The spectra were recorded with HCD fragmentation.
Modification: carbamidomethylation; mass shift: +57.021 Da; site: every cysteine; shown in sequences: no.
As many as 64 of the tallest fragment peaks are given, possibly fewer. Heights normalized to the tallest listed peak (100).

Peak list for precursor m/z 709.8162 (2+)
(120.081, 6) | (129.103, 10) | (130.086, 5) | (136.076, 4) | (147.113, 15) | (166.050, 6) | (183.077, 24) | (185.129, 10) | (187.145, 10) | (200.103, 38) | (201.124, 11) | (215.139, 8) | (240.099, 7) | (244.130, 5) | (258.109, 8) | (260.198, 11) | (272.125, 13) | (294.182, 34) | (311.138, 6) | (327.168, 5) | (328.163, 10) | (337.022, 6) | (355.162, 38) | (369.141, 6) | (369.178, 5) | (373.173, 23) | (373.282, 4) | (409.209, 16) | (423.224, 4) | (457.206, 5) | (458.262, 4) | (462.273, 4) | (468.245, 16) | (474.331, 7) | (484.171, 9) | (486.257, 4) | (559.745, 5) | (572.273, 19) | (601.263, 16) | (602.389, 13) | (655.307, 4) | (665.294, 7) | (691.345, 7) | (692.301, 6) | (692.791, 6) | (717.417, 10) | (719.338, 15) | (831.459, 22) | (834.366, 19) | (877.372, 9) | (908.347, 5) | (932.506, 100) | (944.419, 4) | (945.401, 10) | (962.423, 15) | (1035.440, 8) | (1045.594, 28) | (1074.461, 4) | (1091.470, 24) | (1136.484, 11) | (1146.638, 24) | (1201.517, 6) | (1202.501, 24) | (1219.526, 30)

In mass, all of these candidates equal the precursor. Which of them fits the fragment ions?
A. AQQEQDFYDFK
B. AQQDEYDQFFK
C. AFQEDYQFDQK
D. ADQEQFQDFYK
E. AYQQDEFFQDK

Answer A: AQQEQDFYDFK. In terms of matched b and y ions, the counts are 12 for A, 6 for B, 1 for C, 2 for D and 1 for E.

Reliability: very strong, 99%
Identified fragments:
- 120.081: imm F
- 129.103: y1-H2O
- 130.086: y1-NH3
- 136.076: imm Y
- 147.113: y1
- 183.077: b2-NH3
- 200.103: b2
- 240.099: internal QE-H2O
- 258.109: internal QE
- 294.182: y2
- 311.138: b3-NH3
- 328.163: b3
- 409.209: y3
- 457.206: b4
- 572.273: y4
- 601.263: y9-H2O(2+)
- 665.294: y10-H2O(2+)
- 719.338: y5
- 834.366: y6
- 944.419: y7-H2O
- 945.401: y7-NH3
- 962.423: y7
- 1091.470: y8
- 1201.517: y9-H2O
- 1202.501: y9-NH3
- 1219.526: y9